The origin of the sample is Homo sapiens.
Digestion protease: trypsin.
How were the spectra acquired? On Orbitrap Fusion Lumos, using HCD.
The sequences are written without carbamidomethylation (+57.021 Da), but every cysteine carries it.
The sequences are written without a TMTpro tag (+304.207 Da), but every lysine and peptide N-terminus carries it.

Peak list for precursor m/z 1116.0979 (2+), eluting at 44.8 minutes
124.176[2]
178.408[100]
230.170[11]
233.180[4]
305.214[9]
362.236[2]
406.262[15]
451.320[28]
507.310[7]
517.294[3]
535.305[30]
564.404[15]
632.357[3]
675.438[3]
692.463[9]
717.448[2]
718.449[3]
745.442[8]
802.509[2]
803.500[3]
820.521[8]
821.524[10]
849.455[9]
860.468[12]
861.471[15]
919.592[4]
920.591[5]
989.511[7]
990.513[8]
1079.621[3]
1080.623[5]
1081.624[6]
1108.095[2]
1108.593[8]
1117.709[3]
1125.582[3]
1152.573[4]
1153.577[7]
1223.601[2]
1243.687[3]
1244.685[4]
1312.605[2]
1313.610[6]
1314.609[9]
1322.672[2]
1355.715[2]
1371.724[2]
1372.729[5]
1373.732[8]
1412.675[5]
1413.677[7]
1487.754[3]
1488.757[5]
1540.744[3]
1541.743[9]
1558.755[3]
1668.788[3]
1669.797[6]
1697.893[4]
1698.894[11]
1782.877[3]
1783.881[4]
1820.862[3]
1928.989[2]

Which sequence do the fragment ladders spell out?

With m/z 1116.0979 and charge 2+, the precursor has a neutral mass of 2230.181 Da.

Here is the y series, read from the C-terminus and starting from water plus a proton (19.018):
y1 451.320: +432.302 = K(+304.21)
y2 564.404: +113.084 = L/I
y3 692.463: +128.059 = Q
y4 820.521: +128.058 = Q
y5 919.592: +99.071 = V
y6 1079.621: +160.029 = C(+57.02)
y8 1371.724: +292.103 = maybe E + Y; order not shown
Difference between MH+ and the last y ion: 859.46 = an open gap

We read the b series from the N-terminus, starting from a proton (1.007):
b1 406.262: +405.255 = T with the terminal +304.21
b2 535.305: +129.043 = E
b3 632.357: +97.052 = P
b4 745.442: +113.085 = L/I
b5 860.468: +115.026 = D
b6 989.511: +129.043 = E
b7 1152.573: +163.062 = Y
b8 1312.605: +160.032 = C(+57.02)

The spectrum is assigned to TEPIDEYCVQQLK, calculated mass 2230.180 Da. These steps cannot tell L from I.

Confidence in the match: 0.99
Matched peaks: b2 at 535.305 | y1 at 451.320 | y2 at 564.404 | b1 at 406.262 | b5 at 860.468 | whole tag at 305.214 | y3 at 692.463 | b6 M+1 at 990.513 | y4 at 820.521 | b4 at 745.442 | b6 at 989.511 | a2 at 507.310 | b7 at 1152.573 | y5 at 919.592 | y4-17 at 803.500 | b3 at 632.357 | y3-17 at 675.438 | y6 at 1079.621 | b2-18 at 517.294 | b8 at 1312.605 | a4 at 717.448 | y8 at 1371.724 | y4-18 at 802.509